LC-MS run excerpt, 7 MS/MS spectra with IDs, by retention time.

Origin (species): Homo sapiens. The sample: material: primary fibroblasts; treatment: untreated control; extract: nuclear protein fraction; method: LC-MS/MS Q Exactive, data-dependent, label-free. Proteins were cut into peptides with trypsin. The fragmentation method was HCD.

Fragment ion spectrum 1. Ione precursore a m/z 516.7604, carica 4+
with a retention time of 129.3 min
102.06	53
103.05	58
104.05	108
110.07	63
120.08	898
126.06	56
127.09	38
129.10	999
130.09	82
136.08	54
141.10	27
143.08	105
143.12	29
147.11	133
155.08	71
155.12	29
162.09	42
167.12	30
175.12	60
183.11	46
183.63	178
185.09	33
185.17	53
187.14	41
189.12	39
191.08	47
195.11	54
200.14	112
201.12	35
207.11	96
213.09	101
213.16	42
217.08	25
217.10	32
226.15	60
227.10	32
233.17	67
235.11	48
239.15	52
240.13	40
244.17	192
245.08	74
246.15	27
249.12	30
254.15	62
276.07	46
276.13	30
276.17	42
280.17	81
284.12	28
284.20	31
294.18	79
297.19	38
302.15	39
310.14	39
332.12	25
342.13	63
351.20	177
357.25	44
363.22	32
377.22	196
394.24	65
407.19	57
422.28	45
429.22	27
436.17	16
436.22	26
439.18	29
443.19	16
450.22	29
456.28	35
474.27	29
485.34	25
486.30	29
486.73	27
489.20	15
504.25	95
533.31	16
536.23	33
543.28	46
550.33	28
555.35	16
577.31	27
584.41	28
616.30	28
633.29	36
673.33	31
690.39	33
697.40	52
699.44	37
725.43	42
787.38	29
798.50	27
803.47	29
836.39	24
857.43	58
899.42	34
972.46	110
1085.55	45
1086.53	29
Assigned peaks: y1 +K = 147.11, y2 +F = 294.18, y3 +K = 422.28, y4 +Q = 550.33, y5 +F = 697.40, y6 +C[+57.0215] = 857.43, y6++ = 429.22, y7 +D = 972.46, y7++ = 486.73, y8 +L = 1085.55, y8++ = 543.28, y12++ = 787.38, b2 +AK = 200.14, b3 +P = 297.19, b4 +P = 394.24, b5++ +P = 246.15, y1-H2O = 129.10, y1-NH3 = 130.09, y2-H2O = 276.17, y4-NH3 = 533.31, b2-NH3 = 183.11, b3-NH3 = 280.17, b4-NH3 = 377.22, b5-NH3 = 474.27, int(PPD) = 310.14, int(PDE) = 342.13, int(PPPD) = 407.19, int(C[+57.0215]FQ) = 436.17, int(PPDE) = 439.18, int(PDEF) = 489.20, int(PPPPD) = 504.25, int(PPPPDE) = 633.29, imm E = 102.06, imm F = 120.08
ID: AKPPPPDEFLDC[+57.0215]FQKFK
Assignment confidence: high
Not ruled out: nothing close
Molecular formula: C97H142N22O26S; Bond coverage: 12 of 16; Protein: Epidermal growth factor receptor kinase substrate 8 (EPS8, Q12929)

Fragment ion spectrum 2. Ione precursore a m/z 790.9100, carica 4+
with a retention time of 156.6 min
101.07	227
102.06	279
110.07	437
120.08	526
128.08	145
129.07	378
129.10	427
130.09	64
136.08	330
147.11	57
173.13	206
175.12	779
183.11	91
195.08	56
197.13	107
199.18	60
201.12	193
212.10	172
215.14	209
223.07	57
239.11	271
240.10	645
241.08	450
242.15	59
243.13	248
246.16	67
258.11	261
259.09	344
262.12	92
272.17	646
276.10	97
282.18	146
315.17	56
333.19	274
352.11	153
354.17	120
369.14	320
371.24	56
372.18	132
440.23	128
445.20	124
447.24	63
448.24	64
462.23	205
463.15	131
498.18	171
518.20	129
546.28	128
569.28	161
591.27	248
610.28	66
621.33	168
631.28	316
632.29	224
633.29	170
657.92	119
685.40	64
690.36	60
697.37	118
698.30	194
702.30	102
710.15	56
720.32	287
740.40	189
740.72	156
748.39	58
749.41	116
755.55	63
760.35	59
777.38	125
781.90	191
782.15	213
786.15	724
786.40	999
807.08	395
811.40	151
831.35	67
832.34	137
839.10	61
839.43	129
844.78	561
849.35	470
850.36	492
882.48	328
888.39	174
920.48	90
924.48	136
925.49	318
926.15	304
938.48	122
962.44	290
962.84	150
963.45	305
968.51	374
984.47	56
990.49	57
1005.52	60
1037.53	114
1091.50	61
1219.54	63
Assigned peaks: y1 +R = 175.12, y3 +QH = 440.23, y4 +E = 569.28, y6 +LE = 811.40, y7 +L = 924.48, y16+++ = 697.37, y17+++ +E = 740.40, y19+++ +AE = 807.08, y20+++ +L = 844.78, y21+++ +L = 882.48, y22+++ +E = 925.49, y23+++ +E = 968.51, b2-H2O = 239.11, b2-NH3 = 240.10, b3-NH3 = 369.14, b4-NH3 = 498.18, b5-H2O = 610.28, a1 = 101.07, precursor-H2O++++ = 786.15, precursor-NH3++++ = 786.40, imm E = 102.06, imm H = 110.07
ID: QQEELLAEENQRLREQLQLLEEQHR at M+1
Assignment confidence: fairly high
Not ruled out: nothing close
Molecular formula: C132H219N43O47; Bond coverage: 12 of 24; Protein: Plectin (PLEC, Q15149)

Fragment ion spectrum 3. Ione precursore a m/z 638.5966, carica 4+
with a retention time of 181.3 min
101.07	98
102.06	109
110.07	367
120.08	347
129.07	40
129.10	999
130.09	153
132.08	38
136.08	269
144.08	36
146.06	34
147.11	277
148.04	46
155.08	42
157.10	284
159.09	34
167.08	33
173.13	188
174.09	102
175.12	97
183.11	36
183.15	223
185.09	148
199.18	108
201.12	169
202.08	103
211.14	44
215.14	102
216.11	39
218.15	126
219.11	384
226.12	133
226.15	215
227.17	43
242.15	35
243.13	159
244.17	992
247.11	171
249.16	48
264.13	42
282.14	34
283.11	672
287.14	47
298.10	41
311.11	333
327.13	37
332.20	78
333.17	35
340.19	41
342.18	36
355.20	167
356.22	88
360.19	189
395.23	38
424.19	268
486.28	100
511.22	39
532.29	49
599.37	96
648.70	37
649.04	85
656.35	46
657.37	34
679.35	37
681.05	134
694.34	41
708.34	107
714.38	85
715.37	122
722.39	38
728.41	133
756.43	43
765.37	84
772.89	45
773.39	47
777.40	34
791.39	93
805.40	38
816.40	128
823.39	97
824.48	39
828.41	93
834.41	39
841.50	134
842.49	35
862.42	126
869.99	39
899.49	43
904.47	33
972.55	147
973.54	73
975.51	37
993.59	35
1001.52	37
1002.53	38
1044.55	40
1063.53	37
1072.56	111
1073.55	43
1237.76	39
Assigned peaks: y1 +K = 147.11, y2 +P = 244.17, y4 +LE = 486.28, y5 +L = 599.37, y6 +E = 728.41, y7 +L = 841.50, y17++ = 972.55, y17+++ = 648.70, y18+++ +P = 681.05, b2 +M[+15.9949]Y = 311.11, b3 +L = 424.19, b4 +S = 511.22, y1-H2O = 129.10, y1-NH3 = 130.09, y2-H2O = 226.15, y3-H2O = 355.20, y7-NH3 = 824.48, b2-CH4SO = 247.11, b3-CH4SO = 360.19, a2 = 283.11, int(SPP-H2O) = 264.13, int(SPP) = 282.14, int(LEP) = 340.19, int(LEL) = 356.22, int(LSPP) = 395.23, imm E = 102.06, imm H = 110.07, imm Y = 136.08
ID: M[+15.9949]YLSPPSIHC[+57.0215]LGPIKLELLEPK
Assignment confidence: fairly high
Not ruled out: nothing close
Molecular formula: C117H191N27O32S2; Bond coverage: 10 of 21; Protein: Vam6/Vps39-like protein (VPS39, Q96JC1)

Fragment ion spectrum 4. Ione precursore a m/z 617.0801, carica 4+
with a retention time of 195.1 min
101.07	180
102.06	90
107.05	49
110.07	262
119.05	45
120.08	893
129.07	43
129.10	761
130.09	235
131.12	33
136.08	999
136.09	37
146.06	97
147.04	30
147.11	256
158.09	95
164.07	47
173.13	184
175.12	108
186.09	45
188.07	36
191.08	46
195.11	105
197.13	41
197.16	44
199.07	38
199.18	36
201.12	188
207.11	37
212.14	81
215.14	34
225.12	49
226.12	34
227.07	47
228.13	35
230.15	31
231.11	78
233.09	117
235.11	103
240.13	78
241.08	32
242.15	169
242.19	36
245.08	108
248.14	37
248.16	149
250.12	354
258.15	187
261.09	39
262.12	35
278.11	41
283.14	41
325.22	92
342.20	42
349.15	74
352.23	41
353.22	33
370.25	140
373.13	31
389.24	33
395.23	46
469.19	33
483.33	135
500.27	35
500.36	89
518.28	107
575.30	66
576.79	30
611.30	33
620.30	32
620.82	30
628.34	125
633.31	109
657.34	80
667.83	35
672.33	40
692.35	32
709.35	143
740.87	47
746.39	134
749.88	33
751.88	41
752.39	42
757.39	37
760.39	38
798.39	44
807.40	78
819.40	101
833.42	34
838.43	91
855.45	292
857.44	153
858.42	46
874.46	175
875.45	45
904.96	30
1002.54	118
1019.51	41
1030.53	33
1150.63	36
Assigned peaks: y1 +K = 147.11, y3 +LE = 389.24, y4 +E = 518.28, y5 +D = 633.31, y6 +L = 746.39, y7 +Q = 874.46, y8 +K = 1002.54, y9++ +F = 575.30, y11++ +AY = 692.35, b2 +KI = 242.19, b3 +Q = 370.25, b4 +L = 483.33, b7 +QED = 855.45, y1-H2O = 129.10, y1-NH3 = 130.09, y2-H2O = 258.15, y4-H2O = 500.27, y7-NH3 = 857.44, y12-NH3++ = 740.87, b3-H2O = 352.23, b3-NH3 = 353.22, b7-NH3 = 838.43, b17-NH3++ = 1030.53, int(AY-CO) = 207.11, int(ED-H2O) = 227.07, int(IN) = 228.13, int(AY) = 235.11, int(IQ) = 242.15, int(ED) = 245.08, int(NAY) = 349.15, imm Q = 101.07, imm E = 102.06, imm F = 120.08, imm Y = 136.08
ID: KIQLQEDINAYFKQLDELEK
Assignment confidence: high
Not ruled out: nothing close
Molecular formula: C111H177N27O36; Bond coverage: 13 of 19; Protein: Utrophin (UTRN, P46939)

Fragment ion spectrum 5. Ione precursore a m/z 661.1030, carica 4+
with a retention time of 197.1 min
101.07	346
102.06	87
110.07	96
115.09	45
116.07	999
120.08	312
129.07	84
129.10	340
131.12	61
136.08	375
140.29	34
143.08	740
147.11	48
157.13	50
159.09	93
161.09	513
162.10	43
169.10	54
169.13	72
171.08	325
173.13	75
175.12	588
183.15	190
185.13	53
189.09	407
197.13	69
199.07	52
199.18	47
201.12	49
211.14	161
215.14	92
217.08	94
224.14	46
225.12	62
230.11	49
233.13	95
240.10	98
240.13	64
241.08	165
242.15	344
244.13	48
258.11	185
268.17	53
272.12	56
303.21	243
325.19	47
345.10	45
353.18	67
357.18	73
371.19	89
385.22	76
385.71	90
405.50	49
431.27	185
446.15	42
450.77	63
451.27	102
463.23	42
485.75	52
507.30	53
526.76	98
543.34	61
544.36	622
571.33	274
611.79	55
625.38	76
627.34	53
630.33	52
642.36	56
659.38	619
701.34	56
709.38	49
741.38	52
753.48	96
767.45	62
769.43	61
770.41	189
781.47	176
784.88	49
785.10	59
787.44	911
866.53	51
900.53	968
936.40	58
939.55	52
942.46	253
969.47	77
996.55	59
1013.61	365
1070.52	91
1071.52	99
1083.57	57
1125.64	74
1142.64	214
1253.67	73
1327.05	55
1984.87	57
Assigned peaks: y1 +R = 175.12, y2 +K = 303.21, y3 +Q = 431.27, y4 +L = 544.36, y5 +D = 659.38, y6 +Q = 787.44, y7 +L = 900.53, y7++ = 450.77, y8 +I = 1013.61, y8++ = 507.30, y9 +E = 1142.64, b2 +ST = 189.09, y5-NH3 = 642.36, y6-H2O = 769.43, y6-NH3 = 770.41, y6-H2O++ = 385.22, y6-NH3++ = 385.71, y10-NH3++ = 627.34, b2-H2O = 171.08, b3-H2O = 272.12, a2 = 161.09, int(TD-H2O) = 199.07, int(TD) = 217.08, int(QE-CO) = 230.11, int(QE-H2O) = 240.10, int(IQ) = 242.15, int(QE) = 258.11, int(DND) = 345.10, int(LQE-H2O) = 353.18, int(LQD) = 357.18, int(LQE) = 371.19, int(TDND) = 446.15, imm Q = 101.07, imm E = 102.06
ID: STTDNDVRIQQLQEILQDLQKR
Assignment confidence: fairly high
Not ruled out: nothing close
Molecular formula: C110H189N35O40; Bond coverage: 10 of 21; Protein: Ankycorbin (RAI14, Q9P0K7)

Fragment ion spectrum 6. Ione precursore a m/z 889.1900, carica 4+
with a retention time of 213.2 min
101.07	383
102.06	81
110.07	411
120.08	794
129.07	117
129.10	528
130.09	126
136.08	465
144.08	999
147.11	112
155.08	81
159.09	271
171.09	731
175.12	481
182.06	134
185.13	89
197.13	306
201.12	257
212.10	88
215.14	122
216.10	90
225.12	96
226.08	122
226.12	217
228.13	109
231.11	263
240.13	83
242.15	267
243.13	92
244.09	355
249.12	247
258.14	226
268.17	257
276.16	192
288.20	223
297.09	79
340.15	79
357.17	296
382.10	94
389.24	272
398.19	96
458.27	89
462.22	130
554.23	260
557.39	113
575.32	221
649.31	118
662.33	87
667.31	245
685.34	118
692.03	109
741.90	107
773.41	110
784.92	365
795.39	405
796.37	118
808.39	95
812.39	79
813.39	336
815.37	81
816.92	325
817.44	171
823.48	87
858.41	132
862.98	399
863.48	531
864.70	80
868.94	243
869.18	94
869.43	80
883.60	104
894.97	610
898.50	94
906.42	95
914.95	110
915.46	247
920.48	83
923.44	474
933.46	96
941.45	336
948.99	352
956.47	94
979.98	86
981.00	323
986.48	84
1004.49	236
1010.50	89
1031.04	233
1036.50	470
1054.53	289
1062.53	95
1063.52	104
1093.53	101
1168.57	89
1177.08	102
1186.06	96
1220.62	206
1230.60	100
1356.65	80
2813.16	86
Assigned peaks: y1 +K = 147.11, y2 +E = 276.16, y3 +L = 389.24, y4 +W = 575.32, y7 +TQE = 933.46, y8 +A = 1004.49, y14++ = 858.41, y15++ +L = 914.95, y17++ +NE = 1036.50, y20++ +DAL = 1186.06, b6 = 685.34, b7 +Q = 813.39, b8 +Q = 941.45, b9 +L = 1054.53, b11++ +QD = 649.31, y1-H2O = 129.10, y1-NH3 = 130.09, y2-H2O = 258.14, y7-H2O = 915.46, y8-H2O = 986.48, y20-H2O++ = 1177.08, b5-H2O = 554.23, b6-H2O = 667.31, b7-H2O = 795.39, b7-NH3 = 796.37, b7-H2O++ = 398.19, b8-H2O = 923.44, b8-H2O++ = 462.22, a1 = 102.06, a2 = 249.12, int(LQD) = 357.17, imm Q = 101.07, imm H = 110.07, imm F = 120.08, imm W = 159.09
ID: EFASHLQQLQDALNELTEEHSKATQEWLEK at M+1
Assignment confidence: fairly high
Not ruled out: nothing close
Molecular formula: C155H238N42O54; Bond coverage: 15 of 29; Protein: Nuclear mitotic apparatus protein 1 (NUMA1, Q14980)

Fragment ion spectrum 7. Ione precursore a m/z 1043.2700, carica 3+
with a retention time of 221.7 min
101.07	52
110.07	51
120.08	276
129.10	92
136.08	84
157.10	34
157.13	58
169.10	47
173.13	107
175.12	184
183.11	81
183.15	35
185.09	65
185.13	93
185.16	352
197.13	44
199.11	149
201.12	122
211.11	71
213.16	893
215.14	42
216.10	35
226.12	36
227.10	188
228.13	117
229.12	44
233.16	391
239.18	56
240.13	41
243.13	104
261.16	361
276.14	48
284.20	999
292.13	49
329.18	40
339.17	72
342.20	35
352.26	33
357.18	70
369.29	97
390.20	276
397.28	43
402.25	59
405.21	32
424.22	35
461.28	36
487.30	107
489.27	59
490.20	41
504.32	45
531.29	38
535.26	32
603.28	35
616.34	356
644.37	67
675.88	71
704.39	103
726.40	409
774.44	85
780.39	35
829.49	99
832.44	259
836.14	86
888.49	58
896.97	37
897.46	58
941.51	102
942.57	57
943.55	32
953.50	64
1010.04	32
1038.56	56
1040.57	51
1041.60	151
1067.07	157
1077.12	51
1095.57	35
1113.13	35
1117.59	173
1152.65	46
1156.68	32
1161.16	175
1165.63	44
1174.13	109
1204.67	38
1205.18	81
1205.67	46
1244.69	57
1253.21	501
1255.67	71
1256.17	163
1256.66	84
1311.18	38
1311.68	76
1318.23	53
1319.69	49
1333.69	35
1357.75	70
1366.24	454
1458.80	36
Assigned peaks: y1 +R = 175.12, y3 +QV = 402.25, y4 +E = 531.29, y5 +L = 644.37, y7 +GK = 829.49, y8 +L = 942.57, y18++ = 1041.60, y19++ +A = 1077.12, y21++ +PA = 1161.16, y22++ +S = 1204.67, y23++ +P = 1253.21, y25++ +PE = 1366.24, b2 +VL = 213.16, b3 +A = 284.20, b4 +L = 397.28, b13 = 1244.69, y21-NH3++ = 1152.65, a2 = 185.16, a4 = 369.29, int(PAA) = 240.13, int(EQV-H2O) = 339.17, int(EQV) = 357.18, int(PSPAA) = 424.22, imm Q = 101.07
ID: VLALPEPSPAAPTLRSELELTLGKLEQVR
Assignment confidence: fairly high
Not ruled out: nothing close
Molecular formula: C140H239N37O43; Bond coverage: 15 of 28; Protein: Plectin (PLEC, Q15149)